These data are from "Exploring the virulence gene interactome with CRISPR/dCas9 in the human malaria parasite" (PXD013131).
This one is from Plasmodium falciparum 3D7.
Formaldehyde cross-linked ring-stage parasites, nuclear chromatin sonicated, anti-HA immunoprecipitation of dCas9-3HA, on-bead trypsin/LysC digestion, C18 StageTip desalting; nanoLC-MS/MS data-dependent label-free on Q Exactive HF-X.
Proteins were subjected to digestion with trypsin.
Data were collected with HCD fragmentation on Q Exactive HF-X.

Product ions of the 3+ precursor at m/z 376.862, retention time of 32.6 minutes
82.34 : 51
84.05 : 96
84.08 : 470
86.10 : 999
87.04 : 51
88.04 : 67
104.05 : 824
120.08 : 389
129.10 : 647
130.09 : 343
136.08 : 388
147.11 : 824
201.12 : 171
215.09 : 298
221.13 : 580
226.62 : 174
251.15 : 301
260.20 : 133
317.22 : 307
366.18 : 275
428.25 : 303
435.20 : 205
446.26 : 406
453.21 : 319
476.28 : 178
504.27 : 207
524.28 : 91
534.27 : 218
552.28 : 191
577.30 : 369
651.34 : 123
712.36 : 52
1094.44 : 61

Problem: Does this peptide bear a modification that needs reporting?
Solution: No, there is none to report.

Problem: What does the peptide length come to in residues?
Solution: The peptide has 10 residues.

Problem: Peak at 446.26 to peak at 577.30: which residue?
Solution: The interval measures 131.04 and matches methionine (M), residue mass 131.04.

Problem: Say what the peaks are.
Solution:
84.05	immonium E-H2O
84.08	immonium K-NH3
86.10	immonium L/I
88.04	immonium D
104.05	immonium M
129.10	y1-H2O
130.09	y1-NH3
147.11	y1
251.15	b2
260.20	y2
317.22	y3
366.18	b3
428.25	y4-H2O
435.20	b8²⁺
446.26	y4
453.21	b4
534.27	b5-H2O
552.28	b5
577.30	y5

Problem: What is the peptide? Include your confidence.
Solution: IHDSVMEGLK [secure]

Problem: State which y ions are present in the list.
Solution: y1, y2, y3, y4 and y5.

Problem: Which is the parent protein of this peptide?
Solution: Acyl-CoA synthetase (PF3D7_1238800, Q8I535), residues 463 to 472.